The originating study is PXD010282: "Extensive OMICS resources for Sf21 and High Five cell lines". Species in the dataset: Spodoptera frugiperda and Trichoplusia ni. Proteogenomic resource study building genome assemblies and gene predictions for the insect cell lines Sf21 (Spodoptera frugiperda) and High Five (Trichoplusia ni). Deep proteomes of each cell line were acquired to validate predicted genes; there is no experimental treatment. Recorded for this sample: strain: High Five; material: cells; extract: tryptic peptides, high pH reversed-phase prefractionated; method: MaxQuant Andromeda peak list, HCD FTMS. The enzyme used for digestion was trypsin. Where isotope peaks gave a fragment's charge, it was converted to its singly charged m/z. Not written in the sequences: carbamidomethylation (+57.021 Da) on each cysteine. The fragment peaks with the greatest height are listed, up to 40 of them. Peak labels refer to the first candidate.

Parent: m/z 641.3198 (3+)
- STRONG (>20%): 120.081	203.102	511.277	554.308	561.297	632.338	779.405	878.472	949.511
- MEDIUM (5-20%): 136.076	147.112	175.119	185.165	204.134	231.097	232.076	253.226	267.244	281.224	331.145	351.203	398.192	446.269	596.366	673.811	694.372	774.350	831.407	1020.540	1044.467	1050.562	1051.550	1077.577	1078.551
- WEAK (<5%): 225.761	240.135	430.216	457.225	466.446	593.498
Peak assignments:
175.119 → y1
446.269 → y4
561.297 → y5
632.338 → y6
779.405 → y7
878.472 → y8
949.511 → y9
1020.540 → y10
1077.577 → y11
232.076 → b2
331.145 → b3
430.216 → b4
774.350 → b8
1044.467 → b12
120.081 → imm(F)
Interpretation: ACVVSGAEAGAAVFADAVTR
Certainty: 99%
Could also be: none in contention
Mods: only the fixed ones | Molecular formula: C81H132N24O28S | Monoisotopic mass: 1920.9364 Da | Precursor mass error: +0.6 ppm | Matched intensity: 56% | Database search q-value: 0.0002 | Protein: Conserved oligomeric Golgi complex subunit 4 (LOC113501375, A0A7E5WCD6) | Residues: 222-241 | Observed mass: 1920.938 Da